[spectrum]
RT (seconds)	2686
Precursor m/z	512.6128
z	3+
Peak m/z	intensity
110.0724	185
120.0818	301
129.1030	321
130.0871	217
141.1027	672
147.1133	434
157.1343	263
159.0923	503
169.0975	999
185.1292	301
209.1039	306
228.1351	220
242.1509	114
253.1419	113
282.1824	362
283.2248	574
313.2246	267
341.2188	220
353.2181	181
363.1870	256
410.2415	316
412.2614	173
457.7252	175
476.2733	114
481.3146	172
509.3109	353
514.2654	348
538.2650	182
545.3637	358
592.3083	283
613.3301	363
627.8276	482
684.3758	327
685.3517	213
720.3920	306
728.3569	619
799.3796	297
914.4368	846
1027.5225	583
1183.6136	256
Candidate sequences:
#1 PALAGVLWDHLSEK (confident, 99%)
Matched intensity: 77%
Cleavages seen: 11 of 13
From protein: Serine/threonine-protein kinase 32C (STK32C, Q86UX6)
Position in protein: 351-364
Neutral mass: 1534.817 Da
Order not shown by the fragments: P1-A2, S12-E13
Peaks accounted for: 110.0724: Imm-H, 129.1030: y1-H2O, 130.0871: y1-NH3, 141.1027: a2, 147.1133: y1, 157.1343: internal AL-CO, 159.0923: Imm-W, 169.0975: b2, 185.1292: internal AL, 228.1351: internal AGV, 242.1509: internal LAG, 282.1824: b3, 341.2188: internal LAGV, 353.2181: b4, 363.1870: y3, 410.2415: b5, 457.7252: y7^2, 476.2733: y4, 481.3146: a6, 509.3109: b6, 514.2654: y8^2, 592.3083: y10^2, 613.3301: y5, 627.8276: y11^2, 684.3758: y12^2, 728.3569: y6, 914.4368: y7, 1027.5225: y8, 1183.6136: y10

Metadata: Sample species: Homo sapiens. Method used for fragmentation: HCD.